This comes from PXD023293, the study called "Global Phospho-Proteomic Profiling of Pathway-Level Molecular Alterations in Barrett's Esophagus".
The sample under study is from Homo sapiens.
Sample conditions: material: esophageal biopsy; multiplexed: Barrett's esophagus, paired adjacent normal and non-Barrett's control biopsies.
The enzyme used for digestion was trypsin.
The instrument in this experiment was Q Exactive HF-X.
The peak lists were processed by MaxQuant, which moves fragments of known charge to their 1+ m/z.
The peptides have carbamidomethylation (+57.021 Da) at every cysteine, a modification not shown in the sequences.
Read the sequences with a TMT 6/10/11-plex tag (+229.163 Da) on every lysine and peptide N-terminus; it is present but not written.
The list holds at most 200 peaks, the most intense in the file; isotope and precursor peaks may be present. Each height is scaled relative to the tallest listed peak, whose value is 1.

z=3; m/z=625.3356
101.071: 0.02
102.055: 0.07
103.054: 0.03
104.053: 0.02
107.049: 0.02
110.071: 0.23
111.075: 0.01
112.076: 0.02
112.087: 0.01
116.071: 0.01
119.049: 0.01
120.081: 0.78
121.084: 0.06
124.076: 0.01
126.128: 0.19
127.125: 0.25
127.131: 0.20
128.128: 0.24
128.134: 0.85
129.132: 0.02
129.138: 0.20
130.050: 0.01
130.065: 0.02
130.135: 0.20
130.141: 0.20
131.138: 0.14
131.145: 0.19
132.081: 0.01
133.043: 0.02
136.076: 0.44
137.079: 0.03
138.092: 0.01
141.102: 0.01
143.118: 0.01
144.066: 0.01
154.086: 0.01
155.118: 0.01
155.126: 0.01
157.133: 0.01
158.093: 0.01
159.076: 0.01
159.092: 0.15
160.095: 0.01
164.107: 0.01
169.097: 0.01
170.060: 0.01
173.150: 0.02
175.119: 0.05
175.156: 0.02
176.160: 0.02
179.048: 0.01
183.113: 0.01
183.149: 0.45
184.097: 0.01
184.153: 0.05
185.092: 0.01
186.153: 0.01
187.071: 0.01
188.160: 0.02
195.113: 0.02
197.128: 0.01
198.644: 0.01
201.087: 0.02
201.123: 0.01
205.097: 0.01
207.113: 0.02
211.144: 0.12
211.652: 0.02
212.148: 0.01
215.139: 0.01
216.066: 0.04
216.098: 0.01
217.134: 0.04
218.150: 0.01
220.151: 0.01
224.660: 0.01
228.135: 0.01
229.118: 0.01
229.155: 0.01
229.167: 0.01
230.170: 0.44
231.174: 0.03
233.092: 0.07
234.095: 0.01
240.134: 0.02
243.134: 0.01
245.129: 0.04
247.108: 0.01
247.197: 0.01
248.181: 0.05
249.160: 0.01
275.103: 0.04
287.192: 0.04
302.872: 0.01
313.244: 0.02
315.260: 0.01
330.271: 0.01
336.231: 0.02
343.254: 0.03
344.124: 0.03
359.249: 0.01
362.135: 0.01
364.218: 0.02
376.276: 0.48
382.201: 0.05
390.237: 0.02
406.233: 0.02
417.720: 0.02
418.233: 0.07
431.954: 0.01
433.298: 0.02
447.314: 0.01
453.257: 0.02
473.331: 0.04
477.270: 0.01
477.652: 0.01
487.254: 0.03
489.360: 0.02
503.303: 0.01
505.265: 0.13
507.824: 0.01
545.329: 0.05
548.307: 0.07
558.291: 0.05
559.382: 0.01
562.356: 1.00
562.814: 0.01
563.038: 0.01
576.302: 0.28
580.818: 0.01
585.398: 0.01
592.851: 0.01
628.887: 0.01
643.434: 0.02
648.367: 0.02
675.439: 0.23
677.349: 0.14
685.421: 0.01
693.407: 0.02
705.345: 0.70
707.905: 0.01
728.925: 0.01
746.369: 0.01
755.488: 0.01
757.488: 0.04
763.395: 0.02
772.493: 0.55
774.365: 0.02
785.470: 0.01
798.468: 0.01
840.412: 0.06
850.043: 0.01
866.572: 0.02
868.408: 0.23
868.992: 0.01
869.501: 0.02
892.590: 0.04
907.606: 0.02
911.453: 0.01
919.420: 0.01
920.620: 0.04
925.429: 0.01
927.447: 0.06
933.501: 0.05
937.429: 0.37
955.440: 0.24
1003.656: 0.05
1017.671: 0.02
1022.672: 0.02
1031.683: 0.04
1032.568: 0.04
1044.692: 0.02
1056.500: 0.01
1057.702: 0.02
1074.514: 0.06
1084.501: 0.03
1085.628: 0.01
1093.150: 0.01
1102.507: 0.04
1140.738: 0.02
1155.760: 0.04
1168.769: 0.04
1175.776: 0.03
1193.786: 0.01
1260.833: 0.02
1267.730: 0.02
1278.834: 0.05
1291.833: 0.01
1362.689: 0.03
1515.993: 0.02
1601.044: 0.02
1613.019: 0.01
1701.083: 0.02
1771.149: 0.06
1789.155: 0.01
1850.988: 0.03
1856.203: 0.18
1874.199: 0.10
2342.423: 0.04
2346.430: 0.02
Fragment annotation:
y1: 376.28
y2: 562.36
y3: 675.44
y4: 772.49
b1: 287.19
b2: 418.23
b3: 505.27
b4: 576.30
b5: 705.35
b6: 868.41
b7: 955.44
b8: 1102.51
y1-NH3: 359.25
y2-NH3: 545.33
b3-H2O: 487.25
b4-H2O: 558.29
b7-H2O: 937.43
b8-H2O: 1084.50
a2: 390.24
a3: 477.27
a4: 548.31
a5: 677.35
a6: 840.41
a7: 927.45
a8: 1074.51
internal-SA: 159.08
internal-PI-CO: 183.15
internal-AE: 201.09
internal-PI: 211.14
internal-FP-CO: 217.13
internal-FP: 245.13
immonium E: 102.06
immonium M: 104.05
immonium F: 120.08
immonium Y: 136.08
immonium W: 159.09
intact tag: 230.17
tag reporter: 126.13
tag reporter: 127.13
tag reporter: 127.13
tag reporter: 128.13
tag reporter: 128.13
tag reporter: 129.13
tag reporter: 129.14
tag reporter: 130.14
tag reporter: 130.14
tag reporter: 131.14
tag reporter: 131.15
immonium F isotope: 121.08
immonium Y isotope: 137.08
immonium W isotope: 160.10
internal-PI-CO isotope: 184.15
internal-PI isotope: 212.15
intact tag isotope: 231.17
Proposed peptide: GMSAEYSFPIWK
Posterior probability: 99%
Theoretical neutral mass: 1872.9850 Da | Precursor error: -0.0 ppm | Share of listed intensity explained: 77% | From protein: Sorting and assembly machinery component 50 homolog (SAMM50, Q9Y512) | Order taken from the database: none